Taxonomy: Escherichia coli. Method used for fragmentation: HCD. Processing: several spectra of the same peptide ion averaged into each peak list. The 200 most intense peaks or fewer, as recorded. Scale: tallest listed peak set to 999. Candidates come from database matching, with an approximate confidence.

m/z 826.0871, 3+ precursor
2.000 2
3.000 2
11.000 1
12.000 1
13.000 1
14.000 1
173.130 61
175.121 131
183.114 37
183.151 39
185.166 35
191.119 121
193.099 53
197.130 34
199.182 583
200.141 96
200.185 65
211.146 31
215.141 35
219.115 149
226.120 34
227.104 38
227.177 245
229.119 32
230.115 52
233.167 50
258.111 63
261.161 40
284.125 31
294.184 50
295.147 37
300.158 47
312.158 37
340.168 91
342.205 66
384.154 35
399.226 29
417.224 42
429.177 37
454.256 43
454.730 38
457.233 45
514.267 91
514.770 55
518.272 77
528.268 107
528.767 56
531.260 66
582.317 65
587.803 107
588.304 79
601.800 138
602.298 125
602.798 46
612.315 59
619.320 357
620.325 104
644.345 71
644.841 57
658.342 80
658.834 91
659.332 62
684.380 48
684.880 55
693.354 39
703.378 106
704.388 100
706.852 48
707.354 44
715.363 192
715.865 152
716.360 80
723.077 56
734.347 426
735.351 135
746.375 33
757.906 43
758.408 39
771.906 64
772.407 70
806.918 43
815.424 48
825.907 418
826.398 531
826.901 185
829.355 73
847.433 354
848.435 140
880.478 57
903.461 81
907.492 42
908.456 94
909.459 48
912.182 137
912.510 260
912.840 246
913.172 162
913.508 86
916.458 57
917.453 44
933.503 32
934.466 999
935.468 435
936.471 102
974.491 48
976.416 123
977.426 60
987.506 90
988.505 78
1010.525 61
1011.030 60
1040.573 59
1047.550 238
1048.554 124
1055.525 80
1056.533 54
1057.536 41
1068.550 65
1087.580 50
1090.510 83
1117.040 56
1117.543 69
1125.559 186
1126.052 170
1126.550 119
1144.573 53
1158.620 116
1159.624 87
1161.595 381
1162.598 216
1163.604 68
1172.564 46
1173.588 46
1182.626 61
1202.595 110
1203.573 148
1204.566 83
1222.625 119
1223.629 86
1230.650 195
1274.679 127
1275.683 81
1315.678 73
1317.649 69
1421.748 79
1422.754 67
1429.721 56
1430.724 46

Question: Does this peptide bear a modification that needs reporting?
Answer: No, none.

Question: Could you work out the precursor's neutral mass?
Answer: Multiplying (m/z − 1.00728) by 3 gives a neutral mass of 2475.239 Da.

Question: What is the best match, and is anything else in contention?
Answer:
- LLDDGKEHFFINISLDTTNQR - 0.99

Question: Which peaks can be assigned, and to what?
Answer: 175.121 -> y_1, 199.182 -> a_2, 200.185 -> a_2 M+1, 227.177 -> b_2, 229.119 -> internal LD, 233.167 -> internal FI-CO, 261.161 -> internal FI, 295.147 -> internal FF, 342.205 -> b_3, 417.224 -> y_3, 454.730 -> b_8(2+), 457.233 -> b_4, 518.272 -> y_4, 528.268 -> b_9(2+), 528.767 -> b_9(2+) M+1, 601.800 -> b_10(2+), 602.298 -> b_10(2+) M+1, 602.798 -> b_10(2+) M+2, 619.320 -> y_5, 620.325 -> y_5 M+1, 658.342 -> b_11(2+), 658.834 -> b_11(2+) M+1, 659.332 -> b_11(2+) M+2, 706.852 -> b_12-NH3(2+), 707.354 -> b_12-NH3(2+) M+1, 715.363 -> b_12(2+), 715.865 -> b_12(2+) M+1, 716.360 -> b_12(2+) M+2, 734.347 -> y_6, 735.351 -> y_6 M+1, 771.906 -> b_13(2+), 772.407 -> b_13(2+) M+1, 806.918 -> b_14-NH3(2+), 815.424 -> b_14(2+), 847.433 -> y_7, 848.435 -> y_7 M+1, 908.456 -> b_8, 909.459 -> b_8 M+1, 916.458 -> y_8-H2O, 917.453 -> y_8-H2O M+1, 934.466 -> y_8, 935.468 -> y_8 M+1, 936.471 -> y_8 M+2, 1010.525 -> y_17(2+), 1011.030 -> y_17(2+) M+1, 1047.550 -> y_9, 1048.554 -> y_9 M+1, 1055.525 -> b_9, 1056.533 -> b_9 M+1, 1057.536 -> b_9 M+2, 1117.040 -> y_19-NH3(2+), 1117.543 -> y_19-NH3(2+) M+1, 1125.559 -> y_19(2+), 1126.052 -> y_19(2+) M+1, 1126.550 -> y_19(2+) M+2, 1144.573 -> y_10-NH3, 1161.595 -> y_10, 1162.598 -> y_10 M+1, 1163.604 -> y_10 M+2, 1173.588 -> y_20-NH3(2+), 1202.595 -> b_10, 1274.679 -> y_11, 1275.683 -> y_11 M+1, 1315.678 -> b_11, 1421.748 -> y_12, 1422.754 -> y_12 M+1, 1429.721 -> b_12, 1430.724 -> b_12 M+1

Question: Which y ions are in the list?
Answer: y1, y3, y4, y5, y6, y7, y8, y9, y10, y11, y12, y17 and y19.

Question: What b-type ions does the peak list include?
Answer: b2, b3, b4, b8, b9, b10, b11, b12, b13 and b14.

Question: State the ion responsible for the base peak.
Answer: The peak at m/z 934.466 is the ion y_8, which here means the last 8 residues (SLDTTNQR), charge 1+.

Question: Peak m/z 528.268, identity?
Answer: Assignment for m/z 528.268: b_9(2+), i.e. the first 9 residues (LLDDGKEHF), charge 2+.